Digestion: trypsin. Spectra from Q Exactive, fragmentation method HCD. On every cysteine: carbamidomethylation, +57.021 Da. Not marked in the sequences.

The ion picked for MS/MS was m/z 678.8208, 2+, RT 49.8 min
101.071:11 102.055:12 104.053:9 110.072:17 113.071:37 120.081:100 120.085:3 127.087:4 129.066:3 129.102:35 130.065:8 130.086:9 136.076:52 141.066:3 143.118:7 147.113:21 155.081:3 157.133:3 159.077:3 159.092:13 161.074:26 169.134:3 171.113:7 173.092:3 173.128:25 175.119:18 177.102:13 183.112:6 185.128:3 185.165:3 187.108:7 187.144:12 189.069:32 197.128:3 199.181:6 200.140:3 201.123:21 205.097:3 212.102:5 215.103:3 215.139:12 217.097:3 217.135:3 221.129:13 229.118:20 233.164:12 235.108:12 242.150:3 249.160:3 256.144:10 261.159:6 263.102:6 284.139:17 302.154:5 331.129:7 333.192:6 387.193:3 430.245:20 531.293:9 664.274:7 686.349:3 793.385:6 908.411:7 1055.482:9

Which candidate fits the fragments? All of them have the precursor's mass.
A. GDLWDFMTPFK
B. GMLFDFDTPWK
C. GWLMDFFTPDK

B = GMLFDFDTPWK. Matched b and y ions: 1 for A, 9 for B and 1 for C.

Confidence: confident
Peak assignments: y1 = 147.113 | y2 = 333.192 | y3 = 430.245 | y4 = 531.293 | y6 = 793.385 | y7 = 908.411 | y8 = 1055.482 | b2 = 189.069 | b3 = 302.154 | y1-H2O = 129.102 | y1-NH3 = 130.086 | b3-H2O = 284.139 | a2 = 161.074 | imm M = 104.053 | imm F = 120.081 | imm W = 159.092